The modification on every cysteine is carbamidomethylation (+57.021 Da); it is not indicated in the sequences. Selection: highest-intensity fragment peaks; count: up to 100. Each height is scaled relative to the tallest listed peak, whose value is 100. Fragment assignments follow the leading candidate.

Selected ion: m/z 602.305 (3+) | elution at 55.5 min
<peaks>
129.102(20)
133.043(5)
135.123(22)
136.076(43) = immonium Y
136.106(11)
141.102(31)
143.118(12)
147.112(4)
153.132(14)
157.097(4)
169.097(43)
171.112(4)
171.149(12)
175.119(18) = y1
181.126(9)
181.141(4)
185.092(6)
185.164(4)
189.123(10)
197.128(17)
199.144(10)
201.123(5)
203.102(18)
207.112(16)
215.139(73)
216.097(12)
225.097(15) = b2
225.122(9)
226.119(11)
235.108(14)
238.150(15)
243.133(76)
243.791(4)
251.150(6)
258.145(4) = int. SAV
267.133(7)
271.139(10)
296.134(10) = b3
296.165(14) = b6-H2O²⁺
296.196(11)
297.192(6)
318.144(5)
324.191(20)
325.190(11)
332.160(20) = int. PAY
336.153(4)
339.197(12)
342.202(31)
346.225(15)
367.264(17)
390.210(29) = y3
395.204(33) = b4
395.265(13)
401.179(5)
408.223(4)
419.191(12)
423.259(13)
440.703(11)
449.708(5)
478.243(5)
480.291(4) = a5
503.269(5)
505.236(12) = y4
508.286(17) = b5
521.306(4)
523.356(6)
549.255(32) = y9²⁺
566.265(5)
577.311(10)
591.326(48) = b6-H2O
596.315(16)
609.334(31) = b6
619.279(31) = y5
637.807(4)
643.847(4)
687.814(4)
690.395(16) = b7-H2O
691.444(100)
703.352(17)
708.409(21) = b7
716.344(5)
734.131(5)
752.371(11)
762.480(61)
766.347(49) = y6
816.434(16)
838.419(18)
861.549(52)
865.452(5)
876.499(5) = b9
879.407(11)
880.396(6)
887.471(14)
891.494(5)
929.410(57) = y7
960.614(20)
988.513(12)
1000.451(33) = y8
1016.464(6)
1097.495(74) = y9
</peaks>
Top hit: HSAVITVPAYFNDSQR
Certainty: very strong, 99%
Modifications: none
Elemental formula: C80H121N23O25
Monoisotopic mass: 1803.8904 Da
Intensity explained: 35%
Cleavages seen: 13 of 15
Protein: Heat shock-related 70 kDa protein 2 (HSPA2, P54652)
Protein positions: 141-156
Taxon: Homo sapiens
Stretches of unproven order: H1-S2, S14-Q15

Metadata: Sample: Homo sapiens. Sample conditions: strain: HCA2-hTert; material: primary fibroblasts; genotype: ATG7 knockout; treatment: heavy SILAC labeling (13C6 Arg, 13C6 Lys); time: 6 days of labeling; medium: SILAC MEM with 15% dialyzed FBS; setting: confluent quiescent culture. Fragmentation mode: HCD.